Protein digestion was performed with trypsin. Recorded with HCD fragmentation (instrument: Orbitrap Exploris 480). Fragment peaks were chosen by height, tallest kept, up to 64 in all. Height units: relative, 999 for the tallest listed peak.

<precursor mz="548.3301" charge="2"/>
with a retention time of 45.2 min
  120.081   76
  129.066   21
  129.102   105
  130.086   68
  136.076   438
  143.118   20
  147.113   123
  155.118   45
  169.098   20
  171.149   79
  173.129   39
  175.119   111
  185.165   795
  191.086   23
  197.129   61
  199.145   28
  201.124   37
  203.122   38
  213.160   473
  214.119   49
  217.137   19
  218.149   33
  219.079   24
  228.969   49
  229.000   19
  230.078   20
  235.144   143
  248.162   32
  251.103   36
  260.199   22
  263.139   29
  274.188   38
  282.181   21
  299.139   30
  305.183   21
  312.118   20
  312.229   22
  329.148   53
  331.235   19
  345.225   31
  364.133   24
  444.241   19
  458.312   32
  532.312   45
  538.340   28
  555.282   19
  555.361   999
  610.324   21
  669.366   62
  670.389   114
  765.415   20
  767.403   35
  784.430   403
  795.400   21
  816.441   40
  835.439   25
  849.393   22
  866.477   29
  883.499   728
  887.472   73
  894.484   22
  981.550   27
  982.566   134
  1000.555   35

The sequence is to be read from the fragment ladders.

Precursor at m/z 548.3301 and 2+, hence neutral mass 1094.646 Da.

y ladder (C-terminus first), start = water + proton (19.018):
y1 175.119: +156.101 = R
y2 274.188: +99.069 = V
y3 345.225: +71.037 = A
y4 458.312: +113.087 = L/I
y5 555.361: +97.049 = P
y6 670.389: +115.028 = D
y7 784.430: +114.041 = N
y8 883.499: +99.069 = V
y9 982.566: +99.067 = V
From the final y ion to the whole peptide (MH+): 113.09 = L/I

Beginning at a proton (1.007), read the b ions from the N-terminus:
b2 213.160: +212.153 = a gap (could be L/I + V, in either order)
b3 312.229: +99.069 = V

With a calculated mass of 1094.645 Da, IVVNDPLAVR is the matched peptide. The ladders do not distinguish L from I.

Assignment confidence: secure
Peak labels: 171.149: int(VV-CO), 175.119: y1, 185.165: a2, 199.145: int(VV), 213.160: b2, 214.119: int(VN), 230.078: int(ND), 274.188: y2, 282.181: int(PLA), 312.229: b3, 329.148: int(VND), 345.225: y3, 458.312: y4, 538.340: y5-NH3, 555.361: y5, 670.389: y6, 767.403: y7-NH3, 784.430: y7, 866.477: y8-NH3, 883.499: y8, 982.566: y9